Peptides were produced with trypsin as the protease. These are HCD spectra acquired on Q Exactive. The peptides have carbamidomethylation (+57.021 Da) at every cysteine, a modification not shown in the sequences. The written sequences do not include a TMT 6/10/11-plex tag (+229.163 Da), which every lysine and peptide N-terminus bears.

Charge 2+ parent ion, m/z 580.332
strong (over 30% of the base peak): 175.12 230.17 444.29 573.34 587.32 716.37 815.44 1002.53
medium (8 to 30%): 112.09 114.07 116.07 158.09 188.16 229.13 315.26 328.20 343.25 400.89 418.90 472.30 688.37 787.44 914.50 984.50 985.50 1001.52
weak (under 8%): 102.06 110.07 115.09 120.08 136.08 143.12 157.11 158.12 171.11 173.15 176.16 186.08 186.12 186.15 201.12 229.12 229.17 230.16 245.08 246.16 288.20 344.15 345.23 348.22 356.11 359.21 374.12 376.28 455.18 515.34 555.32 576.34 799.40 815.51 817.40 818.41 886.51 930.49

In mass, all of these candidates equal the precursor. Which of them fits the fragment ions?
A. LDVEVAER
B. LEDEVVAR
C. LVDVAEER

Result: B, LEDEVVAR. b and y ions matched to peaks: 3 for A, 12 for B and 3 for C.

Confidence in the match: 0.99
Assignments:
102.06  Imm-E
112.09  Imm-R-NH3
143.12  internal-VA-CO
157.11  y1-H2O
158.09  y1-NH3
171.11  internal-VA
175.12  y1
201.12  internal-EV-CO
229.12  internal-EV
229.13  y2-NH3
230.17  whole tag
245.08  internal-ED
246.16  y2
315.26  a1
328.20  y3-NH3
343.25  b1
344.15  internal-DEV
345.23  y3
356.11  internal-EDE-H2O
374.12  internal-EDE
444.29  y4
472.30  b2
555.32  y5-H2O
573.34  y5
587.32  b3
688.37  y6
716.37  b4
787.44  a5
799.40  y7-H2O
815.44  b5
886.51  a6
914.50  b6